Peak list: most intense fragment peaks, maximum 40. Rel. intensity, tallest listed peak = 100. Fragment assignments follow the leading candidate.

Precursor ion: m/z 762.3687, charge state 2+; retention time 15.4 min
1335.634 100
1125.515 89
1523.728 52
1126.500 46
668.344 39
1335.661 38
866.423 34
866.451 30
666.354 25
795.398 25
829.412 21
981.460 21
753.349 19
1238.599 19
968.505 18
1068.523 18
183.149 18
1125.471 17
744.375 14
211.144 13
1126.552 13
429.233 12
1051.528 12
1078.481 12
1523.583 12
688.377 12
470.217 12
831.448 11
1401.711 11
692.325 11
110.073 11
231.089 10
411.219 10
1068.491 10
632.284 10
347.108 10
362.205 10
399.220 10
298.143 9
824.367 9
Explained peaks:
399.220	b4+
666.354	y6+
795.398	y7+
866.423	y8+
981.460	y9+
1068.491	y10+
1125.515	y11+
1238.599	y12+
1335.661	y13+
1523.728	precursor+
Candidate: STPLGSDAESAAYVR [99%]
Modifications: none
Monoisotopic mass: 1522.7264 Da
Precursor error: -2.3 ppm
Intensity explained: 37%
Backbone bonds with an ion: 8 of 14
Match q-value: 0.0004
Precursor neutral mass: 1522.723 Da

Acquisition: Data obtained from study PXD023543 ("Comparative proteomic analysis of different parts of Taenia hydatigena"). Sample: Taenia hydatigena. Digestion enzyme: trypsin. Recorded on TripleTOF 5600.